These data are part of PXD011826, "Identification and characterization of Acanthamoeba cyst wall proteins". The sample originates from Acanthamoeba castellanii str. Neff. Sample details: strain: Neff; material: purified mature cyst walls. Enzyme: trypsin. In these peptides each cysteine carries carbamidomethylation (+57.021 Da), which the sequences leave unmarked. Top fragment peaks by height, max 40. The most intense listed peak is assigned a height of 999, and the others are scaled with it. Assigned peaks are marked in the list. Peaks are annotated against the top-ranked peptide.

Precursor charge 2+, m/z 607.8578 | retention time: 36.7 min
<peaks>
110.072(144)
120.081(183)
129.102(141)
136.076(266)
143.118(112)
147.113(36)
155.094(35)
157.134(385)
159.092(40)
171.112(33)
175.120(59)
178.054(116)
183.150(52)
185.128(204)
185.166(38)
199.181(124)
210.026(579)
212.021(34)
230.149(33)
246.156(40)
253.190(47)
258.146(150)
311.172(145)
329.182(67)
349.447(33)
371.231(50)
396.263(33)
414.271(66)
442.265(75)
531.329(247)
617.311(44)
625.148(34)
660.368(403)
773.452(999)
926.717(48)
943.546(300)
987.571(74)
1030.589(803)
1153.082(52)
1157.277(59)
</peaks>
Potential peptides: unassigned
Observed mass: 1213.701 Da